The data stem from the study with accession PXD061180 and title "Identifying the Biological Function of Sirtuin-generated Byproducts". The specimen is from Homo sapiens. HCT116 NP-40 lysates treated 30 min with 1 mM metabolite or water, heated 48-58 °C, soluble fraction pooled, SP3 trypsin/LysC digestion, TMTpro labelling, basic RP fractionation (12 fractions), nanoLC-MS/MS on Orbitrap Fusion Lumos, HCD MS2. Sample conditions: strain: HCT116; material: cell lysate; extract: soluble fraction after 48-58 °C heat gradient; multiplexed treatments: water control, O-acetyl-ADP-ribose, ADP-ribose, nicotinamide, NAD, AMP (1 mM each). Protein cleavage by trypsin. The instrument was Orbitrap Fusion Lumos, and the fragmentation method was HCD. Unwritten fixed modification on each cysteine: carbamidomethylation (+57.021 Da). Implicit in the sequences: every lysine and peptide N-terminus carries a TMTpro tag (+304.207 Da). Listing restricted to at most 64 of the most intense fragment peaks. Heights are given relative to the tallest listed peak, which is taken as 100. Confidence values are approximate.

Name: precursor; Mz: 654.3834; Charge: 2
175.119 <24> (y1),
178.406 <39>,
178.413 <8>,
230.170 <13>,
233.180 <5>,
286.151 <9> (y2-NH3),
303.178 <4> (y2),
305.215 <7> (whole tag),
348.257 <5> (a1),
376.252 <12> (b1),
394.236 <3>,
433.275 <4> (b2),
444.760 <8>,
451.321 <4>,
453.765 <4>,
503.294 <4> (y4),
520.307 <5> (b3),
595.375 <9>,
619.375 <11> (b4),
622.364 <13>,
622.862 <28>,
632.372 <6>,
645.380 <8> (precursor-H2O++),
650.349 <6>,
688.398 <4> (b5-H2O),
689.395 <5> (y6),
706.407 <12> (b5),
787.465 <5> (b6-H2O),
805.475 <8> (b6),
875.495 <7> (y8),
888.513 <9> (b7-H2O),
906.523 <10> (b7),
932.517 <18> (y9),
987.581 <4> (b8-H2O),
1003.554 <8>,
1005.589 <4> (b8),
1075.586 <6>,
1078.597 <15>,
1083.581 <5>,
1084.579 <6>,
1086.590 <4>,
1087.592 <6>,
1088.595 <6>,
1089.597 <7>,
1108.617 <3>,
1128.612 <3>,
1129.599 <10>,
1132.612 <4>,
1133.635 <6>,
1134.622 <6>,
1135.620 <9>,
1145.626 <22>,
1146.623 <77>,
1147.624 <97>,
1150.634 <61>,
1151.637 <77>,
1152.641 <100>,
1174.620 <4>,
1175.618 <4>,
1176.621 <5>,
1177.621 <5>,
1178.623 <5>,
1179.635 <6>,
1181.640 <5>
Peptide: AGSVSVTVQR
Probability: 99%
Modifications: only the fixed ones
Molecular formula: C49[13C]7H99N15[15N]2O18
Calculated mass: 1306.7530 Da
Error: -0.5 ppm
Intensity explained: 20%
Cleavages seen: 9 of 9
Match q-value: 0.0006
Protein: Extracellular matrix organizing protein FRAS1 (FRAS1, Q86XX4)
Protein's organism: Homo sapiens
Order not shown by the fragments: none